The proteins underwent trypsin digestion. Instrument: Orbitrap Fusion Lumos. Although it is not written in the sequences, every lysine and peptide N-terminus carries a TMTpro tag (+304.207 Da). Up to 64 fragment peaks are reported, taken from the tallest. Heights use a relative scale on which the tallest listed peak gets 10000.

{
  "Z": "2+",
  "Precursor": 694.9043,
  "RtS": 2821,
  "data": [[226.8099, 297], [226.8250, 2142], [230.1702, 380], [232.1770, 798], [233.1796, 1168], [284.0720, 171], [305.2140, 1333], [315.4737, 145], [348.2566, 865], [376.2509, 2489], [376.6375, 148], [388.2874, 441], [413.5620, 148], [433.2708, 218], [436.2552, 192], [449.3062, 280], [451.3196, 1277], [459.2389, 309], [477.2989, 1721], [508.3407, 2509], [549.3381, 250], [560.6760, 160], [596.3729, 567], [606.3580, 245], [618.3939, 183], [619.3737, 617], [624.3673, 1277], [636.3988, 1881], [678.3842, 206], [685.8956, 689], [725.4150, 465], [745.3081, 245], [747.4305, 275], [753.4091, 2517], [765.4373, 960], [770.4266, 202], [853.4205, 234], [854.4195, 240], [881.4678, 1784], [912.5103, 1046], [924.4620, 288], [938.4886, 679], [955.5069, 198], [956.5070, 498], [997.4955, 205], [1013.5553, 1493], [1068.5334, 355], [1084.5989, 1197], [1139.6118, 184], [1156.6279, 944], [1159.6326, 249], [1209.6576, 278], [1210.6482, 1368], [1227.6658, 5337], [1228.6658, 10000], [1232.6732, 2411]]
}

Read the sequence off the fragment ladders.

The precursor sits at m/z 694.9043 with charge 2+, so the neutral mass is 1387.794 Da.

The y series is read from the C-terminus and starts from water plus a proton (19.018):
y1 451.3196: +432.3018 = K(+304.21)
y2 508.3407: +57.0211 = G
y3 636.3988: +128.0581 = Q
y4 765.4373: +129.0385 = E
y5 912.5103: +147.0730 = F
y6 1013.5553: +101.0450 = T
Between the last y ion and the whole peptide (MH+): 375.25 = A with the terminal +304.21

In the b series, reading runs from the N-terminus and begins at a proton (1.007):
b1 376.2509: +375.2436 = A with the terminal +304.21
b2 477.2989: +101.0480 = T
b3 624.3673: +147.0684 = F
b4 753.4091: +129.0418 = E
b5 881.4678: +128.0587 = Q
b6 938.4886: +57.0208 = G
Gap from the last b ion to MH+ - H2O: 432.30 = K(+304.21)

The peptide matched here is ATFEQGK; its mass is calculated as 1387.796 Da.

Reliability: 99%
Fragment matches: {"753.4091": "b4", "508.3407": "y2", "376.2509": "b1", "636.3988": "y3", "881.4678": "b5", "477.2989": "b2", "1013.5553": "y6", "305.2140": "tag ion", "624.3673": "b3", "451.3196": "y1", "912.5103": "y5", "765.4373": "y4", "348.2566": "a1", "685.8956": "parent-H2O++", "938.4886": "b6", "619.3737": "y3-NH3", "596.3729": "a3", "725.4150": "a4", "449.3062": "a2", "747.4305": "y4-H2O", "606.3580": "b3-H2O"}